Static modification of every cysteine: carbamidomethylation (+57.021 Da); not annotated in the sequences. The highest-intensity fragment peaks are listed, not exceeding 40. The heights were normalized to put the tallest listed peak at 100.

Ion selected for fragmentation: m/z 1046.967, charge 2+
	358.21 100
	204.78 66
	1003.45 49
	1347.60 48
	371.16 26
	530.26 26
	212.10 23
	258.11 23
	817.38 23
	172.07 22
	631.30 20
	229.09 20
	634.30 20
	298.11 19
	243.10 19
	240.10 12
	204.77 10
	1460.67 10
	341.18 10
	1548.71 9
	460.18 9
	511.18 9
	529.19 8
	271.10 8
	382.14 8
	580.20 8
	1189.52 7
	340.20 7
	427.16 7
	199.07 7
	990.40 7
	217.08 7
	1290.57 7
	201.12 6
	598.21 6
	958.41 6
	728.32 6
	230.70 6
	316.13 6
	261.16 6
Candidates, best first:
- NGGSETSLGTWGEWTGDPNK [firm]
Calculated mass: 2091.9134 Da | Intensity explained: 69% | Backbone bonds with an ion: 13 of 19 | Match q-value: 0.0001 | Precursor neutral mass: 2091.919 Da | Residues the ladder does not order: N1-G2, E5-S7, G12-E13, G16-D17, N19-K20
Annotated peaks: 172.07 b2, 199.07 internal SE-H2O, 201.12 internal SL, 212.10 internal PN, 217.08 internal SE, 229.09 b3, 261.16 y2, 298.11 b4-H2O, 316.13 b4, 340.20 y3-H2O, 341.18 y3-NH3, 358.21 y3, 371.16 internal TGDP, 427.16 b5-H2O, 460.18 internal WTGD, 529.19 b6-NH3, 530.26 y5, 631.30 y6, 728.32 b8-H2O, 817.38 y7, 1003.45 y9, 1189.52 y10, 1290.57 y11, 1347.60 y12, 1460.67 y13

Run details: Proteolytic enzyme: trypsin. Instrument for these spectra: Q Exactive.